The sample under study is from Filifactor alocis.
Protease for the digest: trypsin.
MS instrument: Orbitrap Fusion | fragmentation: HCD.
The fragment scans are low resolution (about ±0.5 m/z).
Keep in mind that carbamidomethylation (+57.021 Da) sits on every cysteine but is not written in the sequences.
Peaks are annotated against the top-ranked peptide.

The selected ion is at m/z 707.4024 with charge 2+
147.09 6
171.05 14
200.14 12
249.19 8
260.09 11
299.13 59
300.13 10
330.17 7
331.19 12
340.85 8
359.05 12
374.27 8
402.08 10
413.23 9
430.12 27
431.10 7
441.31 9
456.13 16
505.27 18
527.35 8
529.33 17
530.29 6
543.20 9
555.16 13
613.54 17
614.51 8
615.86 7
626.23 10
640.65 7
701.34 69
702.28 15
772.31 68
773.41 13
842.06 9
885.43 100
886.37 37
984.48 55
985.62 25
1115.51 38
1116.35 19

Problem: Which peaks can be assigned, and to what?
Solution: 147.09: y1 | 171.05: b2 | 299.13: b3 | 374.27: y3 | 402.08: a4 | 413.23: b4-NH3 | 430.12: b4 | 431.10: b4 isotope | 505.27: y4 | 529.33: b5 | 530.29: b5 isotope | 701.34: y6 | 702.28: y6 isotope | 772.31: y7 | 773.41: y7 isotope | 885.43: y8 | 886.37: y8 isotope | 984.48: y9 | 985.62: y9 isotope | 1115.51: y10 | 1116.35: y10 isotope

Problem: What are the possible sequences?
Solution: {"VAQMVIAPVMQVK": 0.99}

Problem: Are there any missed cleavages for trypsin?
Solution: Missed sites: 0.

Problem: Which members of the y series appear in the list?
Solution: y1, y3, y4, y6, y7, y8, y9 and y10.

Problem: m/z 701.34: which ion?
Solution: That's y6 at m/z 701.34, in other words the last 6 residues (PVMQVK), charge 1+.

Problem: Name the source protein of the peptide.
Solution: Deoxyuridine 5'-triphosphate nucleotidohydrolase (dut, D6GS94), residues 111 to 123.